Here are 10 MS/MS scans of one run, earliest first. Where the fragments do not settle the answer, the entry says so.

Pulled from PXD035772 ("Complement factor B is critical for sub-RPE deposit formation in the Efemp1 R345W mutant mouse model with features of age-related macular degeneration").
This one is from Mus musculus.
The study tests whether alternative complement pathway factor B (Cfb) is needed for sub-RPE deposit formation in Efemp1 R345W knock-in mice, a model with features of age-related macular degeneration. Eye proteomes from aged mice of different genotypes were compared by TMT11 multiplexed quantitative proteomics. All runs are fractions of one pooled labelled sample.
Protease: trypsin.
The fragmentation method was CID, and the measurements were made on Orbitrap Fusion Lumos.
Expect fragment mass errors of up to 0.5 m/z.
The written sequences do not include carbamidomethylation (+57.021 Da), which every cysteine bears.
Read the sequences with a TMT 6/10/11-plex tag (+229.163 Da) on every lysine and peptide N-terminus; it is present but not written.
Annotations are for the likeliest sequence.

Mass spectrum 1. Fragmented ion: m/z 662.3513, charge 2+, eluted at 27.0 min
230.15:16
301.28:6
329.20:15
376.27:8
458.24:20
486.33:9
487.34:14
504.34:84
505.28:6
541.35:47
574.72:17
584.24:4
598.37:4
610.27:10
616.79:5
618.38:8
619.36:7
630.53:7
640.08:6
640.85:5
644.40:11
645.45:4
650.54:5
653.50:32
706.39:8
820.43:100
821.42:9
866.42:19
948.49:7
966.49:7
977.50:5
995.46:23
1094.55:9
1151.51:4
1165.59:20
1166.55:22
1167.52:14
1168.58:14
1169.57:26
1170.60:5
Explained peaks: y1 +K 376.27; y2 +Q 504.34; y3 +D 619.36; y4 +S 706.39; y5 +C 866.42; y6 +E 995.46; b1 +V 329.20; b2 +E 458.24; b3 +C 618.38; b5 +SD 820.43; b6 +Q 948.49; y2-H2O 486.33; y2-NH3 487.34; y6-H2O 977.50; a1 301.28; parent-H2O++ 653.50; y2 13C 505.28; b5 13C 821.42
Suggested sequence: VECSDQK, probability 0.99
Modifications: only the fixed ones | Formula: C49[13C]8H96N12[15N]2O19S | Bond coverage: 6 of 6

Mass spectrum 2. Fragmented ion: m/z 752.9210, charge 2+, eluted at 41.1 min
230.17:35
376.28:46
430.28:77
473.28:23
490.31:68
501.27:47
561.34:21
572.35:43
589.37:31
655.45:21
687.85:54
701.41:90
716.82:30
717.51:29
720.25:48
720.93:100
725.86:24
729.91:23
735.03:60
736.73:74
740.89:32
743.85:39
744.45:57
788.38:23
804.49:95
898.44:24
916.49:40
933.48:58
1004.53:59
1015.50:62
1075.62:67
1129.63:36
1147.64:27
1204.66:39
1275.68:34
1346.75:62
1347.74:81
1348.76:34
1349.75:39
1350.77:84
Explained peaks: y1 +K 376.28; y2 +N 490.31; y3 +V 589.37; y4 +Q 717.51; y5 +S 804.49; y6 +E 933.48; y7 +A 1004.53; y8 +A 1075.62; y9 +E 1204.66; b2 +AE 430.28; b3 +A 501.27; b4 +A 572.35; b5 +E 701.41; b6 +S 788.38; b7 +Q 916.49; b8 +V 1015.50; b9 +N 1129.63; b7-H2O 898.44; a3 or y2-NH3 473.28; parent-H2O++ 743.85
Suggested sequence: AEAAESQVNK, probability 0.99
Modifications: only the fixed ones | Formula: C58[13C]8H111N15[15N]2O22 | Bond coverage: 9 of 9

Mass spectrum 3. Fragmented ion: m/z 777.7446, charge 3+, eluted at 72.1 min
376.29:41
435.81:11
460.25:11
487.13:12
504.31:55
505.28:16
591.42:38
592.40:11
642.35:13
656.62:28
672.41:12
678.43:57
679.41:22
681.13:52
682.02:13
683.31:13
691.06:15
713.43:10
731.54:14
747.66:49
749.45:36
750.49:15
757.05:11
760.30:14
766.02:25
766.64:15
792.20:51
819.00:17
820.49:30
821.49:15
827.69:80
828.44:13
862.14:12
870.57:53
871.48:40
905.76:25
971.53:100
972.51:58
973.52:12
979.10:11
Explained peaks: y1 +K 376.29; y2 +Q 504.31; y3 +S 591.42; y4 +S 678.43; y5 +A 749.45; y6 +A 820.49; y11++ 681.13; y12++ +T 731.54; b2 +ET 460.25; b6 870.57; b7 +T 971.53; b10++ +PNE 656.62; b13++ +SLA 792.20; b14++ +A 827.69; b11-H2O++ 691.06; b12-H2O++ 747.66; b15-H2O++ 862.14; y2 13C 505.28; y3 13C 592.40; y4 13C 679.41; y5 13C 750.49; y6 13C 821.49; b7 13C 972.51
Suggested sequence: ETPQNATPNESLAASSQK, probability 0.99
Modifications: only the fixed ones | Formula: C92[13C]8H165N25[15N]2O36 | Bond coverage: 10 of 17

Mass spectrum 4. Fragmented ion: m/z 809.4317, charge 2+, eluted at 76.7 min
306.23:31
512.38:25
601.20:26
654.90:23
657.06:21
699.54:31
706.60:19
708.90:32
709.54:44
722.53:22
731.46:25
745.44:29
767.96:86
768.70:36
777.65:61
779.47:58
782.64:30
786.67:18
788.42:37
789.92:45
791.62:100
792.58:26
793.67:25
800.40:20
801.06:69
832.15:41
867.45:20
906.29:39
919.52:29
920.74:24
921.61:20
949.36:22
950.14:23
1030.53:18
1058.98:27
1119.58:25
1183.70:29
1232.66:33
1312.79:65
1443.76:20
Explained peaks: y2 +MR 306.23; y6 791.62; y7 +Q 919.52; y10 +ALE 1232.66; b4 699.54; b8 1183.70; b9 +E 1312.79; b9++ 657.06; b10 +M 1443.76; b10++ 722.53; y8-H2O 1030.53; parent-H2O++ 800.40; y6 13C 792.58
Suggested sequence: RALEQQVEEMR, probability 0.99
Modifications: only the fixed ones | Formula: C64[13C]4H117N20[15N]O22S | Bond coverage: 6 of 10

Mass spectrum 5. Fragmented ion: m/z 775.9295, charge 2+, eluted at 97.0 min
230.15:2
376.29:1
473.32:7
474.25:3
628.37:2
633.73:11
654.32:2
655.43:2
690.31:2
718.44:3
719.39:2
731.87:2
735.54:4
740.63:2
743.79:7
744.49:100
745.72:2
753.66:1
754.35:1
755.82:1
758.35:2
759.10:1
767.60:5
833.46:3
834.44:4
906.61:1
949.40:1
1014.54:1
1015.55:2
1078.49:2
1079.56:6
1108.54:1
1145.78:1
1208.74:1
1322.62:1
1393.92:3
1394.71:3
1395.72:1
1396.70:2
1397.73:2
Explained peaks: y1 +K 376.29; y2 +P 473.32; y6 833.46; b4 718.44; b8 1078.49; a6 834.44
Suggested sequence: LM[+15.9949]LDSGSEPK, probability 0.90
Modifications: oxidation on M2 | Formula: C61[13C]8H117N13[15N]2O22S | Bond coverage: 3 of 9

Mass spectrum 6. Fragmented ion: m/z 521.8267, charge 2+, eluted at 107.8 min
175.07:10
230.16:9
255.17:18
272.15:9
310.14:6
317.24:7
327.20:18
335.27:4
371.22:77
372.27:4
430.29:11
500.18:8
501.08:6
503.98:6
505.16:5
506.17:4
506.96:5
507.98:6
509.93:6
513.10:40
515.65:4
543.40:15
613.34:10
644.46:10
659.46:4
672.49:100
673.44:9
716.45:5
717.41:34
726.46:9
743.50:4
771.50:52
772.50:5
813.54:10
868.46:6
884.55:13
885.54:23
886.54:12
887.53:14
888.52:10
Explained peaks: y1 +R 175.07; y2 +P 272.15; y3 +V 371.22; y4 +E 500.18; y5 +L 613.34; y6 +L 726.46; b1 +S 317.24; b2 +L 430.29; b3 +L 543.40; b4 +E 672.49; b5 +V 771.50; b6 +P 868.46; y2-NH3 255.17; a4 644.46; a5 743.50; parent-H2O++ 513.10; y3 13C 372.27; b4 13C 673.44; b5 13C 772.50
Suggested sequence: SLLEVPR, probability 0.99
Modifications: only the fixed ones | Formula: C44[13C]4H84N11[15N]O13 | Bond coverage: 6 of 6

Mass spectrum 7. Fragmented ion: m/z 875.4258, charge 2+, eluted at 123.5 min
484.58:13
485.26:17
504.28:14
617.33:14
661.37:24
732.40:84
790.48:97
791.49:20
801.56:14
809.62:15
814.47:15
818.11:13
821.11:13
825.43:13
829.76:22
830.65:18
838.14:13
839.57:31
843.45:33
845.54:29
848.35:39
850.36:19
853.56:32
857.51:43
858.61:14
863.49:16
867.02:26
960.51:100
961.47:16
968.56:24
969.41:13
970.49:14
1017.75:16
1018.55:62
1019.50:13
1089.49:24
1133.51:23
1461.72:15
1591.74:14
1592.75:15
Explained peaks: y5 661.37; y6 +E 790.48; y8 +ID 1018.55; y9 +D 1133.51; b2 +NC 504.28; b3 +I 617.33; b4 +D 732.40; b5 +I 845.54; b6 +D 960.51; b7 +E 1089.49; b10 +CLV 1461.72; y6 13C 791.49; b6 13C 961.47; y8 13C 1019.50
Suggested sequence: NCIDIDECLVNR, probability 0.99
Modifications: only the fixed ones | Formula: C68[13C]4H121N20[15N]O25S2 | Bond coverage: 7 of 11

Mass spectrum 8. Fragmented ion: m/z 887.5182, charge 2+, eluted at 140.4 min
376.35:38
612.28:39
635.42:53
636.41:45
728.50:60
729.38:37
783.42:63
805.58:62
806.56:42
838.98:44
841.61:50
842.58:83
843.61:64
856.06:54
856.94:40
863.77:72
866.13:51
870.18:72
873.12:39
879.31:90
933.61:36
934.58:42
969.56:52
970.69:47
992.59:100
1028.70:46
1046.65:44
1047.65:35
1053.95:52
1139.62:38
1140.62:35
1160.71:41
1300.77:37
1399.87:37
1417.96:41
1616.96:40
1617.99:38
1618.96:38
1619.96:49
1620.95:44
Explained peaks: y1 +K 376.35; y3 +CV 635.42; y5 +GI 805.58; y6 +Q 933.61; y7 +I 1046.65; b4 728.50; b5 +I 841.61; b6 +Q 969.56; b8 +GI 1139.62; y7 13C 1047.65
Suggested sequence: QQELIQGICVK, probability 0.99
Modifications: only the fixed ones | Formula: C72[13C]8H138N18[15N]2O22S | Bond coverage: 5 of 10

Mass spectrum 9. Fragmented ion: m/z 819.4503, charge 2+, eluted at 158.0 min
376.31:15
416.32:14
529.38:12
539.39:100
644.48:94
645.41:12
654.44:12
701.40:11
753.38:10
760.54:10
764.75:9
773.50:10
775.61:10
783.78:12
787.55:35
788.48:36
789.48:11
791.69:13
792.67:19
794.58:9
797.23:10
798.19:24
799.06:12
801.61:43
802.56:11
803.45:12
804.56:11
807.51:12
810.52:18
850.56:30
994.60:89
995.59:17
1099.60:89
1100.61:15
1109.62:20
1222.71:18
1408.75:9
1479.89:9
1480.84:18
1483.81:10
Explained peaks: y1 +K 376.31; y2 +Y 539.39; y3 +D 654.44; y4 +V 753.38; y5 +P 850.56; y7 +GS 994.60; y8 +D 1109.62; y9 +L 1222.71; b1 +W 416.32; b2 +L 529.38; b3 +D 644.48; b4 +G 701.40; b5 +S 788.48; b8 +PVD 1099.60; parent-H2O++ 810.52; b3 13C 645.41; b5 13C 789.48; y7 13C 995.59; b8 13C 1100.61
Suggested sequence: WLDGSPVDYK, probability 0.99
Modifications: only the fixed ones | Formula: C71[13C]8H118N14[15N]2O21 | Bond coverage: 9 of 9

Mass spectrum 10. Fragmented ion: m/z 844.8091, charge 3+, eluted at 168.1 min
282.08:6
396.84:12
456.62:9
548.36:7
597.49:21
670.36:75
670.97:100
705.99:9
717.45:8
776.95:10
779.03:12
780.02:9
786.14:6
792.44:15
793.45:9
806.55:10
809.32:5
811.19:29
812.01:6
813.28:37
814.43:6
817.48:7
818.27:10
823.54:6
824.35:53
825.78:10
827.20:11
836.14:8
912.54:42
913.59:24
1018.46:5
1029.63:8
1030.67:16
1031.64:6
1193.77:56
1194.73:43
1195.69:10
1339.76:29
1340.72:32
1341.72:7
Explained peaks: y8 792.44; y8++ 396.84; y14 1339.76; y14++ 670.36; y15++ +A 705.99; y17++ +PL 811.19; b6 813.28; b7 +V 912.54; b10 +PLA 1193.77; b10++ 597.49; y8 13C 793.45; b6 13C 814.43; b7 13C 913.59; b10 13C 1194.73
Suggested sequence: EGVLGQVPLAPPQPGAPPSPAPAR, probability 0.60